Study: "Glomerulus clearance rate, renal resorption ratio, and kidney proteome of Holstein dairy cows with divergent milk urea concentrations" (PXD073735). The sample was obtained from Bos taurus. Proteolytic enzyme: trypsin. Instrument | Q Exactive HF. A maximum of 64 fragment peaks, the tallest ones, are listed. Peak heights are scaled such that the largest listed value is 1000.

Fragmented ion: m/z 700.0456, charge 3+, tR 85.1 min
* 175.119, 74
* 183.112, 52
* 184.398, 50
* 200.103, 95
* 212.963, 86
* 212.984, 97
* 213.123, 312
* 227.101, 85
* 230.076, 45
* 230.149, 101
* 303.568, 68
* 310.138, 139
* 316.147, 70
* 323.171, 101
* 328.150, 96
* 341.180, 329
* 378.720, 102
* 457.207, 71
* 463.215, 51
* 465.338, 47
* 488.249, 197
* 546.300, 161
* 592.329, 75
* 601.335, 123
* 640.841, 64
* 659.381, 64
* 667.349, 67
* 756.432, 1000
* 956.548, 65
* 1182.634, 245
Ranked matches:
1. [Formyl]-IAQFLSDIPETVPLSAVNR: fairly high
Elemental formula: C94H152N24O30
Monoisotopic mass: 2097.1106 Da
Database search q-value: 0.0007
Taxon: Bos taurus
Neutral mass: 2097.115 Da
Peaks accounted for: 175.119 (y1) | 546.300 (y5) | 659.381 (y6) | 756.432 (y7) | 378.720 (y7^2) | 956.548 (y9) | 1182.634 (y11) | 213.123 (b2) | 341.180 (b3) | 488.249 (b4) | 601.335 (b5) | 323.171 (b3-H2O) | 200.103 (int. AQ) | 227.101 (int. PE) | 310.138 (int. PET-H2O) | 316.147 (int. LSD) | 328.150 (int. PET) | 463.215 (int. FLSD)